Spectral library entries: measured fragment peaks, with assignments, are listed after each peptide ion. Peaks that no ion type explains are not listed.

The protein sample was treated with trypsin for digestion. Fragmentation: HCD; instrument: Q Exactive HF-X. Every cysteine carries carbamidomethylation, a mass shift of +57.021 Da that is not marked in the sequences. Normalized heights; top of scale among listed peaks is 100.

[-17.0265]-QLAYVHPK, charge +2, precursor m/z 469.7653
101.11 4 Imm-K
110.07 31 Imm-H
129.10 65 y1-H2O
130.09 49 y1-NH3
136.08 100 Imm-Y
147.12 73 y1
157.14 12 int(LA-CO)
185.13 7 int(LA)
197.13 48 a2
207.12 22 b2-H2O
225.13 13 b2
226.16 12 y2-H2O
235.12 11 int(HP)
237.14 15 int(VH)
244.17 82 y2
268.17 6 a3
296.16 8 b3
322.19 12 y5++
357.71 11 y6++
363.22 10 y3-H2O
381.23 32 y3
400.20 25 int(YVH)
431.24 9 a4
459.23 11 b4
480.30 43 y4
643.37 36 y5
695.37 4 b6
714.40 22 y6
Estimated probability: 99%

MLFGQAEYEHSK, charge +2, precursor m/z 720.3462
101.07 13 Imm-Q
104.05 14 Imm-M
120.08 30 Imm-F
129.10 5 y1-H2O
147.12 6 y1
217.14 100 a2
234.15 10 y2
245.14 57 b2
333.16 12 int(FGQ)
371.21 17 y3
374.19 5 b3-H2O
392.21 7 b3
487.23 4 y8-H2O++
487.72 8 y8-NH3++
500.25 11 y4
516.23 4 y9-NH3++
524.74 6 y9++
589.28 4 y10-H2O++
589.77 6 y10-NH3++
598.28 22 y10++
654.82 4 y11++
663.32 23 y5
774.35 4 y6-H2O
792.37 23 y6
863.40 33 y7
1030.48 4 y9-H2O
1031.46 4 y9-NH3
1048.48 40 y9
1195.55 36 y10
Estimated probability: 99%

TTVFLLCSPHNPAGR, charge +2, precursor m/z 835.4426
110.07 9 Imm-H
120.08 36 Imm-F
175.12 29 y1
185.09 27 b2-H2O
201.13 8 int(TV)
203.11 18 b2
212.11 10 int(NP)
226.12 31 int(PAG)
232.14 8 y2
247.15 8 int(VF)
261.16 10 int(FL)
284.16 54 b3-H2O
302.18 33 b3
303.18 13 y3
360.24 9 int(VFL)
400.24 67 y4
421.25 13 a4
431.24 10 b4-H2O
449.25 30 b4
498.24 9 y9++
514.28 25 y5
534.34 9 a5
544.32 19 b5-H2O
554.78 10 y10++
562.33 17 b5
611.32 16 y11++
657.41 9 b6-H2O
684.85 25 y12++
734.39 18 y13++
748.40 68 y7
995.46 100 y9
1091.52 9 y10-NH3
1108.55 82 y10
1221.63 43 y11
1270.65 8 b11
1368.70 25 y12
Estimated probability: 99%

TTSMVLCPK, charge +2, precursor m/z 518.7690
104.05 14 Imm-M
129.10 100 y1-H2O
130.09 80 y1-NH3
147.12 60 y1
175.11 44 a2
185.09 21 b2-H2O
203.11 30 b2
226.16 10 y2-H2O
244.17 62 y2
272.13 18 b3-H2O
318.15 13 int(SMV)
404.20 28 y3
431.24 8 int(SMVL)
459.74 5 y8-NH3++
616.36 38 y5
747.40 21 y6
834.43 64 y7
Estimated probability: 99%

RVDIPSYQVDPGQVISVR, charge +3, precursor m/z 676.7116
101.07 14 Imm-Q
127.09 1 int(PG-CO)
136.08 60 Imm-Y
155.08 3 int(PG)
167.08 2 int(PS-H2O)
172.11 2 y3-H2O++
175.12 7 y1
185.09 4 int(PS)
187.11 1 int(SV)
200.14 2 int(QV-CO)
215.11 3 int(VD)
228.14 2 int(QV)
270.11 1 int(DPG)
274.19 3 y2
283.14 11 int(PGQ)
285.16 1 int(GQV)
291.18 3 b5++
292.13 12 int(YQ)
325.69 3 b6-H2O++
334.69 2 b6++
342.22 2 y6-H2O++
343.17 4 int(QVD)
361.22 13 y3
371.21 22 b3
382.21 5 int(PGQV)
398.17 3 int(DPGQ)
407.22 8 b7-H2O++
419.75 3 y8-NH3++
428.26 29 y8++
456.30 2 y4-H2O
471.25 1 b8-H2O++
474.31 16 y4
476.22 9 int(PSYQ)
480.26 2 b8++
484.29 39 b4
485.78 3 y9++
495.30 1 int(PGQVI)
529.79 2 b9++
573.38 16 y5
575.29 1 int(PSYQV)
590.33 2 y11-H2O++
640.39 2 a6
650.37 23 b6-H2O
668.38 36 b6
690.32 6 int(PSYQVD)
701.44 7 y6
741.43 1 y7-NH3
758.46 15 y7
803.45 7 a7
813.44 1 b7-H2O
831.45 23 b7
838.49 3 y8-NH3
855.52 100 y8
931.51 4 a8
953.53 1 y9-NH3
959.51 27 b8
970.55 25 y9
1030.58 4 a9
1058.58 6 b9
1069.62 10 y10
1156.57 3 b10-NH3
1173.61 22 b10
1197.68 2 y11
Estimated probability: 99%